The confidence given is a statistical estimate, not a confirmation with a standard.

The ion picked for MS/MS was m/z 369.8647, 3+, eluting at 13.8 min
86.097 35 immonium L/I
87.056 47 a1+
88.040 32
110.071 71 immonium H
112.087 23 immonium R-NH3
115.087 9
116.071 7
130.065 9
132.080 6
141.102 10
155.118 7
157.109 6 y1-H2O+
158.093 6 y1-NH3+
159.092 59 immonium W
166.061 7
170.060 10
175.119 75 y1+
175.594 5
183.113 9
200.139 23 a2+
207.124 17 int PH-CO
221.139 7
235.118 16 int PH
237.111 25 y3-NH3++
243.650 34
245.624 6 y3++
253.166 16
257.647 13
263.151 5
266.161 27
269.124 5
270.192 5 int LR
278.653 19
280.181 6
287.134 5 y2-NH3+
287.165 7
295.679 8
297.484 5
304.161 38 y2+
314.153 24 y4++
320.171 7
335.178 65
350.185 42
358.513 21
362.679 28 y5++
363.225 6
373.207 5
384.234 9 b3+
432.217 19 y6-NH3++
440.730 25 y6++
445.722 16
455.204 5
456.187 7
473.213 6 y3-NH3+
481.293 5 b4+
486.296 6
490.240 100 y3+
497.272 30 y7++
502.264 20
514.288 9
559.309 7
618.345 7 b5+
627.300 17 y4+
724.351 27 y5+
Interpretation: NLRPHWER
Conf.: firm, 99%
Elemental formula: C49H74N18O12
Precursor error: -1.0 ppm
Matched intensity: 61%
Precursor neutral mass: 1106.572 Da

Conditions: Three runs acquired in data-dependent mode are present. The protein sample was treated with trypsin for digestion. Fragmentation method: HCD.